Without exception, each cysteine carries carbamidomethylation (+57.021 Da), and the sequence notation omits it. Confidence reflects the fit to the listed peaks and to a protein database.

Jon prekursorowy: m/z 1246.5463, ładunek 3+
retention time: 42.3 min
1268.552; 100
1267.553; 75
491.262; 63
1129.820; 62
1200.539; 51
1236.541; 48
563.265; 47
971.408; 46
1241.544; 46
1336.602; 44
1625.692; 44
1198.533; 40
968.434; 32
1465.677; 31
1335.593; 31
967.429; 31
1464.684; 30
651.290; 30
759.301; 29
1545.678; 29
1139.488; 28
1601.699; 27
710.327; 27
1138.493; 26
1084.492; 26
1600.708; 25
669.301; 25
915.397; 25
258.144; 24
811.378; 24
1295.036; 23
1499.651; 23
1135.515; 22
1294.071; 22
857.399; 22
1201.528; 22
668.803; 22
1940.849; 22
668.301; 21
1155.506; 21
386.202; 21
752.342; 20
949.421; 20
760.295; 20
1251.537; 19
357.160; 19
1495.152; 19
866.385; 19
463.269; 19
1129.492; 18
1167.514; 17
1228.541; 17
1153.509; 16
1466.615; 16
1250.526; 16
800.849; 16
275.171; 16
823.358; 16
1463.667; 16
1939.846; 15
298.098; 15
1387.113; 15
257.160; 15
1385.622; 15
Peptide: [Delta:H(2)C(2)]-DVLHCTNTWNPVCATDDITYHNICTFCQQK
Assignment confidence: 55%
Fragment assignments:
- 257.160: y(2)-H2O
- 258.144: y(2)-NH3
- 275.171: y(2)
- 357.160: PVC internal
- 386.202: y(3)-NH3
- 463.269: a(4)
- 491.262: b(4)
- 563.265: y(4)
- 651.290: b(5)
- 668.301: y(10)++
- 668.803: y(10)++ iso1
- 669.301: y(10)++ iso2
- 710.327: y(5)
- 752.342: b(6)
- 811.378: y(6)
- 866.385: b(7)
- 949.421: b(8)-H2O
- 967.429: b(8)
- 968.434: b(8) iso1
- 971.408: y(7)
- 1084.492: y(8)
- 1153.509: b(9)
- 1198.533: y(9)
- 1250.526: b(10)-NH3
- 1251.537: b(10)-NH3 iso1
- 1267.553: b(10)
- 1268.552: b(10) iso1
- 1335.593: y(10)
- 1336.602: y(10) iso1
- 1463.667: b(12)

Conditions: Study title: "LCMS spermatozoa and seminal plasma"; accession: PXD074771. The sample analysed here came from Equus caballus. Conditions of this sample: material: seminal plasma. Enzymatic digestion was performed using trypsin. The instrument in this experiment was Q Exactive HF; ions were fragmented by HCD.